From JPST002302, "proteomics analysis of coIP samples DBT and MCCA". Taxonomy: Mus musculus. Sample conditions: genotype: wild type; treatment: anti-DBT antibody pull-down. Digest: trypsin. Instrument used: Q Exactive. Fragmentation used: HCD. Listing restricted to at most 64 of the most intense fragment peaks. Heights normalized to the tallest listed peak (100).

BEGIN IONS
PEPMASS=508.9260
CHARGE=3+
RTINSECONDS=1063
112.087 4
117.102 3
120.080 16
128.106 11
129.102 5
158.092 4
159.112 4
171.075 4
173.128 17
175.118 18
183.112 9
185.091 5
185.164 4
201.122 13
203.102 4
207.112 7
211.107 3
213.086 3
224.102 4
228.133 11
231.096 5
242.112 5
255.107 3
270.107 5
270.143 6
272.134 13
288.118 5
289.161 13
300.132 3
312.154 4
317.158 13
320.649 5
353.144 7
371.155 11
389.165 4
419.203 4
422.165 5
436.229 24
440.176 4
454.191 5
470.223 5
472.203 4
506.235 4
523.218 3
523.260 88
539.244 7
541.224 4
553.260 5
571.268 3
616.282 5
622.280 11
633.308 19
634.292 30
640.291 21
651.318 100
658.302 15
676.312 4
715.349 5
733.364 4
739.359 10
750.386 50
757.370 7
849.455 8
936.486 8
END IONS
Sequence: VTQ(deam)GTTSVVQSFNR 98%
Modified residues: deamidation on Q3; Precursor mass error: -1.2 ppm; Share of listed intensity explained: 75%; Backbone bonds with an ion: 9 of 13; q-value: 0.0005
Annotated peaks:
- imm. R-NH3, 112.09
- imm. F, 120.08
- y1-NH3, 158.09
- a2, 173.13
- y1, 175.12
- b2-H2O, 183.11
- int TT-H2O, 185.09
- b2, 201.12
- int TT, 203.10
- int TQ(deam)-H2O, 213.09
- int VQ, 228.13
- int TQ(deam), 231.10
- int TQ(deam)G-H2O, 270.11
- y2-NH3, 272.13
- int TQ(deam)G, 288.12
- y2, 289.16
- b3-H2O, 312.15
- y5-H2O^2, 317.16
- int TQ(deam)GT, 389.17
- y3-NH3, 419.20
- y3, 436.23
- b5-H2O, 470.22
- y4-NH3, 506.24
- y4, 523.26
- b6-H2O, 571.27
- y5-H2O, 633.31
- y5-NH3, 634.29
- y5, 651.32
- b7-H2O, 658.30
- b7, 676.31
- y6-NH3, 733.36
- y6, 750.39
- b8-H2O, 757.37
- y7, 849.46
- y8, 936.49